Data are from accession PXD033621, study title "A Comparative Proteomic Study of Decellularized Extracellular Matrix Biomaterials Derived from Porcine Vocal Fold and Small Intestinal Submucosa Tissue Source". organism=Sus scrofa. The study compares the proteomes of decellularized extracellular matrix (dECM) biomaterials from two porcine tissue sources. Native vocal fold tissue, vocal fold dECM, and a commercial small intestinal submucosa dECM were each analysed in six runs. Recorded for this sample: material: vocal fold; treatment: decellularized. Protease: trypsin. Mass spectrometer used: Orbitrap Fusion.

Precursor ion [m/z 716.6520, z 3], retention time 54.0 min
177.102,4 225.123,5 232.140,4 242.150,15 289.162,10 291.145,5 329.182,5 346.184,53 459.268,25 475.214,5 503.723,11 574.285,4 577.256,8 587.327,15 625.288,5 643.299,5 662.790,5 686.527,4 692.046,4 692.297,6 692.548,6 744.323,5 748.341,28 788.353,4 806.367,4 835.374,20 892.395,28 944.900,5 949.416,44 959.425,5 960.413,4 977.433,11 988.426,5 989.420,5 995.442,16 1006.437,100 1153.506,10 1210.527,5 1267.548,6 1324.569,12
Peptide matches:
1) LQSSSASYGGGFGGGSC[Carboxymethyl]QLGGGR | 99%
Formula: C87H134N28O34S | Theoretical neutral mass: 2146.9338 Da | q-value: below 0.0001 | Order not shown by the fragments: L1-Q2, S4-A6, G22-R23
Peak identities: 232.140 y2, 289.162 y3, 346.184 y4, 459.268 y5, 587.327 y6, 748.341 y7, 835.374 y8, 892.395 y9, 949.416 y10, 475.214 y10^2, 1006.437 y11, 503.723 y11^2, 1153.506 y12, 577.256 y12^2, 1210.527 y13, 1267.548 y14, 1324.569 y15, 662.790 y15^2, 744.323 y16^2, 242.150 b2, 329.182 b3, 574.285 b6, 995.442 b11, 988.426 y11-H2O, 989.420 y11-NH3, 944.900 y21-H2O^2, 225.123 b2-NH3, 643.299 b7-H2O, 806.367 b8-H2O, 977.433 b11-H2O